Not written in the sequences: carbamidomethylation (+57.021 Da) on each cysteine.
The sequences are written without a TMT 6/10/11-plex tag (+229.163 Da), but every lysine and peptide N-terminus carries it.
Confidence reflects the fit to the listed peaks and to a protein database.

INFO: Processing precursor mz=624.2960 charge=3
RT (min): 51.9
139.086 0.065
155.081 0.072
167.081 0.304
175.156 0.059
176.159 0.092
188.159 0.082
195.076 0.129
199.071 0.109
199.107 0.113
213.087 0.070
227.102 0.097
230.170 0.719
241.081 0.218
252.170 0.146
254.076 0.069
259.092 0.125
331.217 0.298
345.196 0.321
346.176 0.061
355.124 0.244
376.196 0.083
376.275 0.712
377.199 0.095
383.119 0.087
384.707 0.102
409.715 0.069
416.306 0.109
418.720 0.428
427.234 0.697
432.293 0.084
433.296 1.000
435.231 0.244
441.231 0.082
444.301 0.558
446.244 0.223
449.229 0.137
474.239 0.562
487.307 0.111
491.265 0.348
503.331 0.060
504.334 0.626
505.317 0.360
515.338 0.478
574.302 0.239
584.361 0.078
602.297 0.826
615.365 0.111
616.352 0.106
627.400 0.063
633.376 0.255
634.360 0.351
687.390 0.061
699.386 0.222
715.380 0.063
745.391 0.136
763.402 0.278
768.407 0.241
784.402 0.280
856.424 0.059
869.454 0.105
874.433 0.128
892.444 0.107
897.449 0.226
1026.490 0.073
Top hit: DEQLS[Phospho]PEEEEK
P(correct): 99%
Modifications: phosphorylation on S5 | Error: +0.6 ppm | Explained intensity: 38% | Bonds covered: 9 of 10 | Protein: Fos-related antigen 2 (FOSL2, P15408) | Residues: 116-126 | Taxon: Homo sapiens | Observed mass: 1869.866 Da | Residues whose order the peaks leave open: S5-P6
Annotation: 230.170 = cleaved tag | 345.196 = b1 | 376.275 = y1 | 446.244 = a2 | 474.239 = b2 | 487.307 = y2-H2O | 505.317 = y2 | 574.302 = a3 | 602.297 = b3 | 616.352 = y3-H2O | 634.360 = y3 | 687.390 = a4 | 715.380 = b4 | 745.391 = y4-H2O | 763.402 = y4 | 784.402 = b5-H3PO4 | 874.433 = y5-H2O | 892.444 = y5

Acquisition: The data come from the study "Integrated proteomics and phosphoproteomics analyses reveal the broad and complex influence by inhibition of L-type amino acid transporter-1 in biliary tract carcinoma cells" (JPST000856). Sample species: Homo sapiens. Experimental condition: strain: KKU-100; material: biliary tract cancer cells; extract: IMAC phosphopeptide enrichment. The proteins underwent trypsin digestion. Spectra were acquired on Q Exactive.